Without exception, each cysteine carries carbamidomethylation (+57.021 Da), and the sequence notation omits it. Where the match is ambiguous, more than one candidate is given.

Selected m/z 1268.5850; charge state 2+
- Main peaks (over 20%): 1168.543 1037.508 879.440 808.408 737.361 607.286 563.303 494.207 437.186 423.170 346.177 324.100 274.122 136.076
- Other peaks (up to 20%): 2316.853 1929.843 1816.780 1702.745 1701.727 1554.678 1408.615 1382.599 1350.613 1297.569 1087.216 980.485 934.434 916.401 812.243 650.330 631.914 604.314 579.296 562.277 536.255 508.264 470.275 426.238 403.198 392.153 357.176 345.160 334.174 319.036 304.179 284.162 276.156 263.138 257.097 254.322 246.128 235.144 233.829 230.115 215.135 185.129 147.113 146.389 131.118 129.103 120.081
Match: LCYVALDFEQEMGTAASSSSLEK (high)
Modified residues: only the fixed ones
Monoisotopic mass: 2535.1509 Da
Share of listed intensity explained: 74%
Bonds covered: 17 of 22
Measured neutral mass: 2535.155 Da
Order not shown by the fragments: L1-C2, D7-F8, E9-Q10, S19-L21
Peak labels:
ion	m/z
imm F	120.081
y1-18	129.103
imm Y	136.076
y1	147.113
int(AL)	185.129
int(GTA)	230.115
int(YV-28)	235.144
a2	246.128
int(YV)	263.138
b2	274.122
y2	276.156
int(CY)	324.100
int(YVA)	334.174
int(CYV)	423.170
b3	437.186
int(CYVA)	494.207
b4	536.255
y5	563.303
a5	579.296
b5	607.286
y6	650.330
y7	737.361
y8	808.408
y9	879.440
y10	980.485
y11	1037.508
y12	1168.543
y13	1297.569
b11-18	1350.613
y14-17	1408.615
y15	1554.678
y17	1816.780
y18	1929.843

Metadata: Cleaved with trypsin. The data come from Q Exactive HF.